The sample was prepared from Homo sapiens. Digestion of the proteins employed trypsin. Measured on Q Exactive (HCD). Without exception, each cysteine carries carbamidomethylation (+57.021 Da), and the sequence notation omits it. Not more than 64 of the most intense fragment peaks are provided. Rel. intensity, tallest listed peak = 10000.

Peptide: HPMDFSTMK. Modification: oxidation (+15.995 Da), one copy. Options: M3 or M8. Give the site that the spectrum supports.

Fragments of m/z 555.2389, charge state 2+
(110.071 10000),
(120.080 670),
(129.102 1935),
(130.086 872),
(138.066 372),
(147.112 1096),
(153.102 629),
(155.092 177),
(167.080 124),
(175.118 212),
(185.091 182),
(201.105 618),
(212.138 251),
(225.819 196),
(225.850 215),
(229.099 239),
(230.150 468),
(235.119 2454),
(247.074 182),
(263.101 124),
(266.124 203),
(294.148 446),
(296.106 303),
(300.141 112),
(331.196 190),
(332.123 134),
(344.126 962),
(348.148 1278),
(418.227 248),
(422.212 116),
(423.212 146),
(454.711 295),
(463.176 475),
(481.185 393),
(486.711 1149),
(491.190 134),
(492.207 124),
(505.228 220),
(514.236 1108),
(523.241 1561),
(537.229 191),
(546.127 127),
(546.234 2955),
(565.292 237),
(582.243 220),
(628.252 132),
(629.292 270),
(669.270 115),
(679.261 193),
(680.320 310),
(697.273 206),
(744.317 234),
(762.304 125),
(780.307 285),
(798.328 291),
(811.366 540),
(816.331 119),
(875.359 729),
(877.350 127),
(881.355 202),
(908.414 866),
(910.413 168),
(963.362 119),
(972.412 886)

The position is M8, as in HPMDFSTM(+15.99)K. Agreement with y2 at 294.148, b4 at 481.185 and y5 at 629.292 is found for M8 but not for M3.

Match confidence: 0.99
Peak assignments:
  147.11 y1 +K
  294.15 y2 +M(+15.99)
  629.29 y5 +FST
  744.32 y6 +D
  875.36 y7 +M
  972.41 y8 +P
  486.71 y8²⁺
  235.12 b2 +HP
  481.19 b4 +MD
  628.25 b5 +F
  816.33 b7 +ST
  963.36 b8 +M(+15.99)
  129.10 y1-H2O
  130.09 y1-NH3
  230.15 y2-CH4SO
  331.20 y3-CH4SO
  418.23 y4-CH4SO
  565.29 y5-CH4SO
  680.32 y6-CH4SO
  811.37 y7-CH4SO
  908.41 y8-CH4SO
  454.71 y8-CH4SO²⁺
  348.15 b3-H2O
  463.18 b4-H2O
  697.27 b6-H2O
  798.33 b7-H2O
  523.24 precursor-CH4SO²⁺
  546.23 precursor-H2O²⁺
  201.11 internal PM-CO
  229.10 internal PM
  247.07 internal MD
  263.10 internal DF
  344.13 internal PMD
  491.19 internal PMDF
  110.07 immonium H
  120.08 immonium F